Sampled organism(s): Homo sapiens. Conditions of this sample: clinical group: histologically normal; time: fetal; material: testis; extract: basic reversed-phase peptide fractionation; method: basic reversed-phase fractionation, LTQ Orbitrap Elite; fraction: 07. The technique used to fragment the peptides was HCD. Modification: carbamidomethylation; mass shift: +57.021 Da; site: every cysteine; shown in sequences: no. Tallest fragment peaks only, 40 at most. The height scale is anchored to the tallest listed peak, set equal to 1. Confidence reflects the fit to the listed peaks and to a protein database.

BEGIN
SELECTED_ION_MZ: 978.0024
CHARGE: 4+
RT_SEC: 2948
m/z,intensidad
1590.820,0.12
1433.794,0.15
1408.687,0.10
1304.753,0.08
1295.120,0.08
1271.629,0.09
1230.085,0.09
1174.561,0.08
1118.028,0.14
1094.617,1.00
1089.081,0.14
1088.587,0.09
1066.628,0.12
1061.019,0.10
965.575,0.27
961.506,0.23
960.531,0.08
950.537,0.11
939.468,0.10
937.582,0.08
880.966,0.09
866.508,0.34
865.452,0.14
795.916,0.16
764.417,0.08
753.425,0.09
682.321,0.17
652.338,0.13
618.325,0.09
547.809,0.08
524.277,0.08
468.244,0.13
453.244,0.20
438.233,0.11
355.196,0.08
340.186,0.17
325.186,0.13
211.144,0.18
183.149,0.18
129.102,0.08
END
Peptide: TTTPRPVIVEPLEQLDDEDGLPEKLAQKNPM[Oxidation]YQK
Confidence: 90%
Other contenders: none in contention
Chemical formula: C171H278N44O58S | Calculated mass: 3907.9877 Da | Precursor error: -1.9 ppm | Explained intensity: 69% | From protein: Splicing factor, proline- and glutamine-rich (SFPQ, P23246) | Protein positions: 439-472 | Organism: Homo sapiens | Order not shown by the fragments: T1-V7, P11-L12, D16-D19, G20-L21, P22-N29, P30-M31, Y32-K34
Assigned peaks: 1094.617 b10 | 866.508 b8 | 965.575 b9 | 211.144 internal PL | 183.149 internal PL-28 | 682.321 y5 | 340.186 internal EPL | 795.916 y13^2 | 1433.794 b13 | 1118.028 y19^2 | 468.244 internal PLEQ | 1590.820 y13 | 1066.628 a10 | 438.233 y3 | 1230.085 y21-17^2 | 880.966 y15^2 | 618.325 y5-64 | 753.425 b7 | 1304.753 b12 | 1174.561 y20^2 | 937.582 a9 | 355.196 internal PEK | 129.102 y1-18 | 547.809 b10^2